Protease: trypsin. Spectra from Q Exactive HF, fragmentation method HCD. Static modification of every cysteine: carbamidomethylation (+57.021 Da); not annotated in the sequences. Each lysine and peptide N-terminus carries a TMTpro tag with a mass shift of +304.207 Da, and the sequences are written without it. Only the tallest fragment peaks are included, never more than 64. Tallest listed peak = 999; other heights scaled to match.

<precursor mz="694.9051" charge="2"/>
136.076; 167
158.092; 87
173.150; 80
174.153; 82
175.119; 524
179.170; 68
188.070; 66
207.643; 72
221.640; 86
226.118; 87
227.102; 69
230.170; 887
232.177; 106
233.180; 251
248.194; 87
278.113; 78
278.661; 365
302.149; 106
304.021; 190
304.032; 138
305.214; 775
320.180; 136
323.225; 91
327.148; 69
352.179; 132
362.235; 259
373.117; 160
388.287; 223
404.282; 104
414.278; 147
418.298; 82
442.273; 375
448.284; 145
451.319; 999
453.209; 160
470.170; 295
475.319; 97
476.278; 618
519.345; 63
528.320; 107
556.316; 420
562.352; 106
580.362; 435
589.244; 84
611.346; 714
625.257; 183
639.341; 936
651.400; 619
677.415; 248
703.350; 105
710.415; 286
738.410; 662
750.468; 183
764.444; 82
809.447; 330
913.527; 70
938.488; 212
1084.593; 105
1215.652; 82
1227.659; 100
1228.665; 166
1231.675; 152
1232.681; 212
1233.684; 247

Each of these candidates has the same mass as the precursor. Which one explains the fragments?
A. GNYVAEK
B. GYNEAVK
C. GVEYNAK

Answer: A

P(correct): 0.99
Peak annotations:
- immonium Y, 136.076
- int(NY), 278.113
- tag ion, 305.214
- b1, 362.235
- a2, 448.284
- y1, 451.319
- b2, 476.278
- y2-H2O, 562.352
- y2, 580.362
- a3, 611.346
- b3, 639.341
- y3, 651.400
- a4, 710.415
- b4, 738.410
- y4, 750.468
- b5, 809.447
- y5, 913.527
- b6, 938.488